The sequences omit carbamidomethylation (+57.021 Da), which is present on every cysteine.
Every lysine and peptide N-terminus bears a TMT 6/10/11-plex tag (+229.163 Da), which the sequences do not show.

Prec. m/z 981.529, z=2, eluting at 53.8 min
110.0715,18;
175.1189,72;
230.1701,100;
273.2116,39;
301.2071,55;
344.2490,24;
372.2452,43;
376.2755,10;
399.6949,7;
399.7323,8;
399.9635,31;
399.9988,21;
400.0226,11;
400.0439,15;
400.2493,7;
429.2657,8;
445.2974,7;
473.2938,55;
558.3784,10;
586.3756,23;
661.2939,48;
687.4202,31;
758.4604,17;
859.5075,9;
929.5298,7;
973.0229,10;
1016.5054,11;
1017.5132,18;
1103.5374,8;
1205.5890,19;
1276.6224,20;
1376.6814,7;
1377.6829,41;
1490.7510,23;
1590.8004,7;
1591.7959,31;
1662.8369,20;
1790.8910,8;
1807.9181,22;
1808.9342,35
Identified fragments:
m/z 175.1189: y1
m/z 1016.5054: y9
m/z 1103.5374: y10
m/z 1376.6814: y13
m/z 1590.8004: y15
m/z 301.2071: b1
m/z 372.2452: b2
m/z 473.2938: b3
m/z 586.3756: b4
m/z 687.4202: b5
m/z 758.4604: b6
m/z 859.5075: b7
m/z 661.2939: y5-NH3
m/z 273.2116: a1
m/z 344.2490: a2
m/z 445.2974: a3
m/z 558.3784: a4
m/z 973.0229: precursor-NH3 2+
m/z 230.1701: tag ion
Suggested sequence: AATITATSPGALW(diox)GLDR (likely)
Neutral mass: 1961.043 Da

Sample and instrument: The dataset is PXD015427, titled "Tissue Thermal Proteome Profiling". The sample was obtained from Rattus norvegicus. The proteins underwent trypsin digestion. Measured on Q Exactive (HCD).